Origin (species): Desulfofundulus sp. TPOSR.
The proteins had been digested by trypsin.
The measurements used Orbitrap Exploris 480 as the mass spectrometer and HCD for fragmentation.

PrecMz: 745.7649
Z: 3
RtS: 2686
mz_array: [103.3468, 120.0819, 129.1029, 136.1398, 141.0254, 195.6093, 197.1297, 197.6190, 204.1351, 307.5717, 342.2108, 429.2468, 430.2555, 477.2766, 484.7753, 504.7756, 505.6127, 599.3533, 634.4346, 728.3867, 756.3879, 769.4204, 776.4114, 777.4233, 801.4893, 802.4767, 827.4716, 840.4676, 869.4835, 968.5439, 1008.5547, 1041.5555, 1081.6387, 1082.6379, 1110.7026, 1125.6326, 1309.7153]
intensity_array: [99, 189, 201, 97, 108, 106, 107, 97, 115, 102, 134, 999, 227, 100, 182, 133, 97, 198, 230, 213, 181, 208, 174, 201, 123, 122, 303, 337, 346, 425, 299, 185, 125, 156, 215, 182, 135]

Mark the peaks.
[(204.14, "y2+ +GK"), (429.25, "y4+ +PQ"), (599.35, "y6+ +GI"), (728.39, "y7+ +E"), (827.47, "y8+ +V"), (1041.56, "y10+ +DV"), (342.21, "b4+"), (756.39, "b8+"), (869.48, "b9+ +I"), (968.54, "b10+ +V"), (484.78, "b10++"), (1081.64, "b11+ +L"), (1309.72, "b13+ +ID"), (129.10, "y1-H2O+"), (1082.64, "b11+ isotope")]

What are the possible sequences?
AAAKELGDIVLIDVVEGIPQGK (99%)

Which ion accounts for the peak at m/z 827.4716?
m/z: 827.4716 | Ion: y8+ | Description: the last 8 residues (VEGIPQGK), charge 1+

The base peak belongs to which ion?
That's y4+ at m/z 429.2468, in other words the last 4 residues (PQGK), charge 1+.

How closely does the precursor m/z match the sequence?
The theoretical value, m/z 745.7580, yields a relative error of +9.2 ppm.

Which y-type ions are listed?
y2, y4, y6, y7, y8 and y10.